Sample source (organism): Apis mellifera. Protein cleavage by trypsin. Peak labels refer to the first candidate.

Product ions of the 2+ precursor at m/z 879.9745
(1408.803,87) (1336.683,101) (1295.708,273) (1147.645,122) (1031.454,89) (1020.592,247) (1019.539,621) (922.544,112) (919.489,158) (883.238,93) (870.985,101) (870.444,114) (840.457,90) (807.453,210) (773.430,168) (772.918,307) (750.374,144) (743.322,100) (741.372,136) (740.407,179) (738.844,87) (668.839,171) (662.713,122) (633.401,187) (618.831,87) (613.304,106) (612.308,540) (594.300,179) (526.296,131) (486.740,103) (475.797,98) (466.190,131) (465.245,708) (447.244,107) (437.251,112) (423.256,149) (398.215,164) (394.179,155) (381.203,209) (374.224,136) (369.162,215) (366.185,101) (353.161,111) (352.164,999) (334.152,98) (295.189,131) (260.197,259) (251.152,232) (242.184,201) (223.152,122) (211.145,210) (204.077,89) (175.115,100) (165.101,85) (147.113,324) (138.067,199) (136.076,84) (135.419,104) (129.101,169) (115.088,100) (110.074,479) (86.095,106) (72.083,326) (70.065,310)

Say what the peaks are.
70.065,imm(P)
72.083,imm(V)
86.095,imm(L/I)
110.074,imm(H)
129.101,y1-H2O
136.076,imm(Y)
147.113,y1
211.145,internal PL
223.152,internal HL-CO
242.184,y2-H2O
251.152,internal HL
260.197,y2
334.152,b3-H2O
352.164,b3
353.161,b3 iso1
398.215,internal HLF
423.256,y3
437.251,a4
447.244,b4-H2O
465.245,b4
594.300,b5-H2O
612.308,b5
613.304,b5 iso1
633.401,y5
668.839,b12^2+
740.407,b6
741.372,b13-H2O^2+
750.374,b13^2+
772.918,y13^2+
773.430,y13^2+ iso1
807.453,y7
870.985,p-H2O^2+
1019.539,y9
1147.645,y10
1336.683,b12

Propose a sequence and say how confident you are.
{"VDHLFKPDSSPLYLK": "99%"}

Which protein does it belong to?
acid phosphatase (100577516, A0A7M7GUP2), residues 153 to 167.

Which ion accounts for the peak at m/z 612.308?
Peak m/z 612.308 -> b5: the first 5 residues (VDHLF), charge 1+.

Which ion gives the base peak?
Identity of m/z 352.164: b3 - the first 3 residues (VDH), charge 1+.